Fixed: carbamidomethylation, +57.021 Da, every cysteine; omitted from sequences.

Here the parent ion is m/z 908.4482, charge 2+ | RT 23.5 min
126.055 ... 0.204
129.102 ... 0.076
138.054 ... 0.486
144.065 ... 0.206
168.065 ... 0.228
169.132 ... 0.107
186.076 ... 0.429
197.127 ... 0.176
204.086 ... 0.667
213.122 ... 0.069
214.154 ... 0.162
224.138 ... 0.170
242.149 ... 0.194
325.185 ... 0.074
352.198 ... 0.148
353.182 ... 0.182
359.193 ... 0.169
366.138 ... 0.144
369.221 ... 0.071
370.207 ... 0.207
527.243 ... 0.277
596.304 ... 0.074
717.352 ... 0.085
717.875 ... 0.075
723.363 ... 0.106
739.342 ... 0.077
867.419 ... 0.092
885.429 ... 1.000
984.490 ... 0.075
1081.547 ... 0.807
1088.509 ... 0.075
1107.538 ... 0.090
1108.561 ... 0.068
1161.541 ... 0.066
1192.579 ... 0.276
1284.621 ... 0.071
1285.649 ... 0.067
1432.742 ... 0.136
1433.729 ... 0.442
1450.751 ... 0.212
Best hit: QLQPVPAT(+365.13)QEPDK
Confidence: fairly high, 90%
Formula: C77H126N18O32
Theoretical neutral mass: 1814.8786 Da
Precursor error: +1.8 ppm
Matched intensity: 80%
Protein match: Delta and Notch-like epidermal growth factor-related receptor (DNER, Q8NFT8)
Position in protein: 152-164
Organism: Homo sapiens
Measured neutral mass: 1814.882 Da
Peak identities:
126.055 ... 0.204 <?>
129.102 ... 0.076 <y1-H2O>
138.054 ... 0.486 <ox HexNAc fragment>
144.065 ... 0.206 <ox HexNAc fragment>
168.065 ... 0.228 <ox HexNAc-2H2O>
169.132 ... 0.107 <int PV-CO>
186.076 ... 0.429 <ox HexNAc-H2O>
197.127 ... 0.176 <int PV>
204.086 ... 0.667 <ox HexNAc>
213.122 ... 0.069 <?>
214.154 ... 0.162 <a2>
224.138 ... 0.170 <b2-H2O>
242.149 ... 0.194 <b2>
325.185 ... 0.074 <int QPV>
352.198 ... 0.148 <b3-H2O>
353.182 ... 0.182 <b3-NH3>
359.193 ... 0.169 <y3>
366.138 ... 0.144 <ox HexHexNAc>
369.221 ... 0.071 <?>
370.207 ... 0.207 <b3>
527.243 ... 0.277 <int PATQE>
596.304 ... 0.074 <y11-H2O++>
717.352 ... 0.085 <?>
717.875 ... 0.075 <?>
723.363 ... 0.106 <?>
739.342 ... 0.077 <?>
867.419 ... 0.092 <y8-H2O>
885.429 ... 1.000 <y8>
984.490 ... 0.075 <y9>
1081.547 ... 0.807 <y10>
1088.509 ... 0.075 <?>
1107.538 ... 0.090 <?>
1108.561 ... 0.068 <?>
1161.541 ... 0.066 <?>
1192.579 ... 0.276 <y11-NH3>
1284.621 ... 0.071 <?>
1285.649 ... 0.067 <?>
1432.742 ... 0.136 <?>
1433.729 ... 0.442 <?>
1450.751 ... 0.212 <Y0>

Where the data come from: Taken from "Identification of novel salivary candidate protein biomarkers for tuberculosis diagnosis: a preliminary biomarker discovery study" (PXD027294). Sample species: Homo sapiens. Salivary proteins methanol/chloroform precipitated, FASP trypsin digestion, C18 desalting; nanoLC C18 (60 min 6-40% acetonitrile gradient) on Q Exactive Orbitrap, top-10 data-dependent acquisition, positive mode. Conditions of this sample: material: saliva. For digestion, trypsin was used. The fragmentation method was HCD, and the measurements were made on Q Exactive.